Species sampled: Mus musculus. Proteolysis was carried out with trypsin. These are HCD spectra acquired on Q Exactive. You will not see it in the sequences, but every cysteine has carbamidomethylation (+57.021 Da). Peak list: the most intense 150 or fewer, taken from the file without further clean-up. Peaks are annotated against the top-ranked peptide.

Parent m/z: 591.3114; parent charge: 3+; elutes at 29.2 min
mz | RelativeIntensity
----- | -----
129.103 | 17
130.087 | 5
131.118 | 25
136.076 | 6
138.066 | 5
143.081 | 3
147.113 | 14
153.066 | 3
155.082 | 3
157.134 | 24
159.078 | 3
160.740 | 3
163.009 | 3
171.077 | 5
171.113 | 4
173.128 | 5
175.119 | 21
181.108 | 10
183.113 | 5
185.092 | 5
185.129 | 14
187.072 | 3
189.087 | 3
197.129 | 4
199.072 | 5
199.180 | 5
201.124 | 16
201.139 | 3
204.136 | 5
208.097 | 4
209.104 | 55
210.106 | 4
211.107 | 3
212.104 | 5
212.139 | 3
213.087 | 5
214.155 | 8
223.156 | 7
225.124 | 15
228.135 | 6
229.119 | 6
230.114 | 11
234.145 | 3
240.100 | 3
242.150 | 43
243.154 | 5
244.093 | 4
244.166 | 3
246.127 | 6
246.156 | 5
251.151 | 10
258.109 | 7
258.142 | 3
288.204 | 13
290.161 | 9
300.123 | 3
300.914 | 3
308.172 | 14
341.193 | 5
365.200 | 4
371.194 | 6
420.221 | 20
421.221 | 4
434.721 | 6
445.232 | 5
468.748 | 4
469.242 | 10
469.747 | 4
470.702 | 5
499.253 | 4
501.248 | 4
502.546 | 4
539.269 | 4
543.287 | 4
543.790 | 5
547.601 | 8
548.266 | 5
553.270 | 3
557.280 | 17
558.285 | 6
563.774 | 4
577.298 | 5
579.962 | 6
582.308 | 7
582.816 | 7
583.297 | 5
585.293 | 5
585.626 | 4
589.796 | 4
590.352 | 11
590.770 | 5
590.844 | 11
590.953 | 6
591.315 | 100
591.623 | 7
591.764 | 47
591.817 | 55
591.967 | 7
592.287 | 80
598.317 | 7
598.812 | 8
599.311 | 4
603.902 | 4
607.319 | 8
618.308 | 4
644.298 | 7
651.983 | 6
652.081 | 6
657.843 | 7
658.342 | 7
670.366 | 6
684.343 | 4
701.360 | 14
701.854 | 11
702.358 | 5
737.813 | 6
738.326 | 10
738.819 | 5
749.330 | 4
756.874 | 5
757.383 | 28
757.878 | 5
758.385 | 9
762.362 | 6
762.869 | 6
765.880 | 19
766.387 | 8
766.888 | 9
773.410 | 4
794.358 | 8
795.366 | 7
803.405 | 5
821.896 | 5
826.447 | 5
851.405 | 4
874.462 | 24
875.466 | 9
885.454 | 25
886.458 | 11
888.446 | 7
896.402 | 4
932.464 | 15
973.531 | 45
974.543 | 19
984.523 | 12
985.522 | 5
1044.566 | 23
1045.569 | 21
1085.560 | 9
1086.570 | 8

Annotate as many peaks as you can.
y1 (175.119) | a2 (214.155) | b2-NH3 (225.124) | b2 (242.150) | b2 isotope (243.154) | b3 (371.194) | y4 (420.221) | y4 isotope (421.221) | y8-NH3^2+ (434.721) | y5-H2O (539.269) | y10^2+ (543.287) | y10^2+ isotope (543.790) | y5 (557.280) | y5 isotope (558.285) | y11-H2O^2+ (598.317) | y11^2+ (607.319) | y12^2+ (657.843) | y12^2+ isotope (658.342) | y6 (670.366) | y13^2+ (701.360) | y14-H2O^2+ (756.874) | y14^2+ (765.880) | y14^2+ isotope (766.387) | y14^2+ 2nd isotope (766.888) | y8 (885.454) | y8 isotope (886.458) | y9 (984.523) | y9 isotope (985.522)

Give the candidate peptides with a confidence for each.
LQESTQTVQSLHGSTR, probable
Probable co-eluting peptide: HAVTGEAVELR, 2+, precursor 591.32. Ions: b2 (209.104) | y2 (288.204) | b3 (308.172) | y8 (874.462) | y9 (973.531) | y10 (1044.566)